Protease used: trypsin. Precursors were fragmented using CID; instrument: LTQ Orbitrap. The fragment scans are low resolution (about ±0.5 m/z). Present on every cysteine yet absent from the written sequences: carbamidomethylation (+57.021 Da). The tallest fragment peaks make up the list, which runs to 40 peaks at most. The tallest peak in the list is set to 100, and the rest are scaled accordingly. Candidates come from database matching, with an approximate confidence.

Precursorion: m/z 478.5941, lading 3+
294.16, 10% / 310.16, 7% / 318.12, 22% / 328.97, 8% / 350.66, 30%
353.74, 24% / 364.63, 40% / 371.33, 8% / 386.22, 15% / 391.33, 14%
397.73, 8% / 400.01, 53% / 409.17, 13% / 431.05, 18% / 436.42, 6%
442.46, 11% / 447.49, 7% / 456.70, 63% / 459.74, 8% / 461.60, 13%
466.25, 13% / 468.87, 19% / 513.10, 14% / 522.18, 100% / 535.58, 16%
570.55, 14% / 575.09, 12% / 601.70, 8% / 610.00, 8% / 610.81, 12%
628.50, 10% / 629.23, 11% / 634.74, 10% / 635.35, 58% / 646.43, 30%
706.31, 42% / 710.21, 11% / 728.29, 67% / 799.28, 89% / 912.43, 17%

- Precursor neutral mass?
  Evaluating 3 × (m/z − 1.00728) gives 1432.760 Da.

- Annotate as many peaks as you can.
  y2 +FK (294.16); y3 +D (409.17); y4 +I (522.18); y5 +I (635.35); y5²⁺ (318.12); y6 +A (706.31); y6²⁺ (353.74); y11²⁺ (646.43); b6 (629.23); b7 +V (728.29); b7²⁺ (364.63); b8 +A (799.28); b8²⁺ (400.01); b9 +I (912.43); b9²⁺ (456.70); b10²⁺ +I (513.10); b8-H2O²⁺ (391.33)

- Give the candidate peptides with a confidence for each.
  AAQKDDVAIIDFK, very strong, 99%